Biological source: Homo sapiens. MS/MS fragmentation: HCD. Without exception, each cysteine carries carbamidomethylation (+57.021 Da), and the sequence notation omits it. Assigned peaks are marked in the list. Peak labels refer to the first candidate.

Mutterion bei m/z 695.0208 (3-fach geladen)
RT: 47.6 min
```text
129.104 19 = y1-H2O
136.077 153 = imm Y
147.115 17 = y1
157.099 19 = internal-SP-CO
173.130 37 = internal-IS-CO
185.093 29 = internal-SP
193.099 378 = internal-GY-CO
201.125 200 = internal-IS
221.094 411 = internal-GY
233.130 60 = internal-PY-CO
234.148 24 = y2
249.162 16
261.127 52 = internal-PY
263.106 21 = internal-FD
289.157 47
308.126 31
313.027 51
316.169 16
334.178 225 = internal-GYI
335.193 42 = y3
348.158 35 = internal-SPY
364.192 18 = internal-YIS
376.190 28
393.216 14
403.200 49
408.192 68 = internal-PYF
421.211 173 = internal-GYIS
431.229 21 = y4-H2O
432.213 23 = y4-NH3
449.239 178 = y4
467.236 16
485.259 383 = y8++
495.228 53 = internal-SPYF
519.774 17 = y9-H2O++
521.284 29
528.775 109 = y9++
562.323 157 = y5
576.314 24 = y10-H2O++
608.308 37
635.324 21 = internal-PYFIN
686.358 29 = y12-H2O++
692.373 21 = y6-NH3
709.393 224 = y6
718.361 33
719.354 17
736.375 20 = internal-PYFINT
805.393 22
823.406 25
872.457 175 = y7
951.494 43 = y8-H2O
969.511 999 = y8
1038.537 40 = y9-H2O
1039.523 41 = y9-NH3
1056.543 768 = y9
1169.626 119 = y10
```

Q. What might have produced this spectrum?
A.
#1 M[+15.9949]KFDRGYISPYFINTSK, 99%

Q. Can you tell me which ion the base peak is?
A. The peak at m/z 969.511 comes from y8, that is, the last 8 residues (PYFINTSK), charge 1+.

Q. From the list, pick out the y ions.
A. y1, y2, y3, y4, y5, y6, y7, y8, y9 and y10.

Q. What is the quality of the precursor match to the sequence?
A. The computed m/z is 695.0154; the error is therefore +7.7 ppm.